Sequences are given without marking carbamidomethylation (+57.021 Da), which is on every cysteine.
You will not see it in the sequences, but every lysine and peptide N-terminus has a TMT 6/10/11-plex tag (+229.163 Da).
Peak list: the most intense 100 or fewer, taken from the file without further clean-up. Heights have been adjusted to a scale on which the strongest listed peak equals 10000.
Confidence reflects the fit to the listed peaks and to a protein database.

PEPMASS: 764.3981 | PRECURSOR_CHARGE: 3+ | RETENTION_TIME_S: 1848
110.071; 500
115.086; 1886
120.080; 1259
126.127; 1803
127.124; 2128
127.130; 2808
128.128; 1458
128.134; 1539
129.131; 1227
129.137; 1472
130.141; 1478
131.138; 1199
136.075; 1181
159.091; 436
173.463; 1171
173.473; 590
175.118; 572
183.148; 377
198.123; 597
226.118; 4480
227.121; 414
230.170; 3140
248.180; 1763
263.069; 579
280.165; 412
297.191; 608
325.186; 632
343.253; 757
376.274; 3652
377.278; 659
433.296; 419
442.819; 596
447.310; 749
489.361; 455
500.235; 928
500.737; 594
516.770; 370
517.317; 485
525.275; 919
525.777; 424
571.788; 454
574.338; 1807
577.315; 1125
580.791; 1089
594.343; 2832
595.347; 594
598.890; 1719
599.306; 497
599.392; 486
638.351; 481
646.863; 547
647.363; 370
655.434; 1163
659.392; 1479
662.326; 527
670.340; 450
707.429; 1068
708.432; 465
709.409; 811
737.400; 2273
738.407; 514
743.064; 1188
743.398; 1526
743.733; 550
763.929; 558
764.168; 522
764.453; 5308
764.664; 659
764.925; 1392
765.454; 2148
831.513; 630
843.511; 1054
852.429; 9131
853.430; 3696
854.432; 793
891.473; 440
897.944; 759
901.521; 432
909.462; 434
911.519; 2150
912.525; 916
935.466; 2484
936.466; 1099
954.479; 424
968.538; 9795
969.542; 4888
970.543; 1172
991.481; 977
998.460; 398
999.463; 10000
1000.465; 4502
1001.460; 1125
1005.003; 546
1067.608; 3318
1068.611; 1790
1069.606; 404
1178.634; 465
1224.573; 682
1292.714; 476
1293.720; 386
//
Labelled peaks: 376.27: y1; 594.34: y2; 707.43: y3; 911.52: y5; 968.54: y6; 1067.61: y7; 1292.71: y9; 646.86: y9++; 343.25: b1; 517.32: b3; 574.34: b4; 737.40: b5; 852.43: b6; 999.46: b7; 1224.57: b9; 577.32: y2-NH3; 1178.63: y8-NH3; 638.35: y9-NH3++; 935.47: b7-CH4SO; 709.41: a5; 743.06: prec-CH4SO+++; 198.12: internal PQ-CO; 226.12: internal PQ; 263.07: internal DM[Oxidation]; 325.19: internal PQV; 120.08: imm F; 136.08: imm Y; 159.09: imm W; 230.17: cleaved tag; 126.13: reporter ion; 127.12: reporter ion; 127.13: reporter ion; 128.13: reporter ion; 128.13: reporter ion; 129.13: reporter ion; 129.14: reporter ion; 130.14: reporter ion; 131.14: reporter ion; 227.12: internal PQ M+1; 377.28: y1 M+1; 595.35: y2 M+1; 647.36: y9++ M+1; 708.43: y3 M+1; 738.41: b5 M+1; 743.40: prec-CH4SO+++ M+1; 743.73: prec-CH4SO+++ M+2; 853.43: b6 M+1; 854.43: b6 M+2; 912.53: y5 M+1; 936.47: b7-CH4SO M+1; 969.54: y6 M+1; 970.54: y6 M+2; 1000.47: b7 M+1; 1001.46: b7 M+2; 1068.61: y7 M+1; 1069.61: y7 M+2; 1293.72: y9 M+1
Candidate sequences:
- LSSGYDM[Oxidation]PQVGFGLW[Dioxidation]K - 90%
Mods: oxidation on M7 and dioxidation on W15; Elemental formula: C99[13C]8H161N21[15N]2O30S; Monoisotopic mass: 2290.1710 Da; Intensity explained: 74%; Cleavages seen: 12 of 15; Protein: NAD(P)H-dependent D-xylose reductase-like protein (CTHT_0056950, G0SCE7); Organism: Chaetomium thermophilum; Measured neutral mass: 2290.172 Da

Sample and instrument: Species sampled: Thermochaetoides thermophila. Recorded for this sample: strain: CGMCC 3.17990; material: mycelium; medium: CCM medium; time: 3 days growth; temperature: 30, 50 and 55 °C mixed in one TMT set; fraction: 5. Proteins were subjected to digestion with trypsin. Spectra were acquired by HCD fragmentation; the instrument was Q Exactive Plus.